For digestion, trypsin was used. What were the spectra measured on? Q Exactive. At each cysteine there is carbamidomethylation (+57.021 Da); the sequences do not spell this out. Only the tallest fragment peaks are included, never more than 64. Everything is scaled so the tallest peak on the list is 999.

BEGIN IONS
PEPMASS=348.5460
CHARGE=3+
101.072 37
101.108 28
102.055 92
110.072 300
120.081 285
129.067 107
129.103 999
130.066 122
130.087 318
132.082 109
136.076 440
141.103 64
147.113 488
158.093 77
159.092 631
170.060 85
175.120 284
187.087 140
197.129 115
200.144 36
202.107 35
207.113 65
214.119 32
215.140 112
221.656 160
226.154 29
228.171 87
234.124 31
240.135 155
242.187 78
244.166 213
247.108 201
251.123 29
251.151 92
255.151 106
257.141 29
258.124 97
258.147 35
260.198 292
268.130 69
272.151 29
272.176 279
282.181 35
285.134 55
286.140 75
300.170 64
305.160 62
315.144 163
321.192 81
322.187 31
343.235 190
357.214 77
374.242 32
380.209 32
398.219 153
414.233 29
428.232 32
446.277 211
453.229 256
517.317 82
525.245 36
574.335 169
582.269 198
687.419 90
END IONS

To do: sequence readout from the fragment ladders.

The precursor is at m/z 348.5460, its charge is 3+, and its neutral mass is 1042.616 Da.

The y-ion series, read from the C-terminus, with a start of 19.018 (water plus a proton):
y1 147.113: +128.095 = K
y2 260.198: +113.085 = L/I
y3 446.277: +186.079 = W
y4 517.317: +71.040 = A
y5 574.335: +57.018 = G
y6 687.419: +113.084 = L/I
Beyond the last y ion, up to the whole peptide (MH+): 356.20 = an unread stretch

The b ions, taken from the N-terminus, build up from a proton (1.007):
b2 228.171: +227.164 = a gap (could be K + V, in either order)
b3 357.214: +129.043 = E

These steps get as far as (227.164 Da)ELGAWLK, leaving the gaps open. Mass does not tell L from I, so L stands for either.

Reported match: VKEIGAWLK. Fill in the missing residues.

Gap 227.164 -> VK (227.163)
Peptide mass: 1042.618 Da (calculated).

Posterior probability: 0.99
Peak labels:
101.108 → imm(K)
102.055 → imm(E)
129.103 → y1-H2O
130.087 → y1-NH3
147.113 → y1
159.092 → imm(W)
228.171 → b2
242.187 → y2-H2O
260.198 → y2
315.144 → int. GAW
357.214 → b3
428.232 → int. IGAW
446.277 → y3
517.317 → y4
574.335 → y5
687.419 → y6